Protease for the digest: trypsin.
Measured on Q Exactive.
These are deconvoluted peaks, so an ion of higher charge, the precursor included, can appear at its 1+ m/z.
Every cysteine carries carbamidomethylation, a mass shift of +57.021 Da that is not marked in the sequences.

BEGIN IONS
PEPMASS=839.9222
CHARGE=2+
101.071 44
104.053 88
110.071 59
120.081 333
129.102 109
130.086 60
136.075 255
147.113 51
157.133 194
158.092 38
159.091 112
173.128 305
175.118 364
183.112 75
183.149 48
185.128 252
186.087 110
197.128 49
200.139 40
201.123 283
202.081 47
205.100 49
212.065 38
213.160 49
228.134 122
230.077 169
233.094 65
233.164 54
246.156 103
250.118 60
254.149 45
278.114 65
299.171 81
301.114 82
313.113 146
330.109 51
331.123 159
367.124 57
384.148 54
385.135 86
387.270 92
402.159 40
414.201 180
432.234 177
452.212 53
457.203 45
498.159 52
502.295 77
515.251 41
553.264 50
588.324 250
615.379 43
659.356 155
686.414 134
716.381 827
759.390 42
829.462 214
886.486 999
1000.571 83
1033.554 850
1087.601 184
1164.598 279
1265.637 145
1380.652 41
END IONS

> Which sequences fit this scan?
IANDTMFGLGAGVWAR [confident, 99%]

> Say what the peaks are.
y1: 175.12
y2: 246.16
y3: 432.23
y5: 588.32
y6: 659.36
y7: 716.38
y8: 829.46
y9: 886.49
y10: 1033.55
y11: 1164.60
y12: 1265.64
y13: 1380.65
b2: 185.13
b3: 299.17
b4: 414.20
b5: 515.25
y1-NH3: 158.09
a2: 157.13
int(AN): 186.09
int(ND-CO): 202.08
int(TM-CO): 205.10
int(GLG): 228.13
int(ND): 230.08
int(TM): 233.09
int(AND): 301.11
int(NDT-H2O): 313.11
int(NDT): 331.12
int(ANDT): 402.16
immonium M: 104.05
immonium F: 120.08
immonium W: 159.09

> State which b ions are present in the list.
b2, b3, b4 and b5.

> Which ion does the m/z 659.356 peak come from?
m/z 659.356 = y6; the last 6 residues (AGVWAR), charge 1+.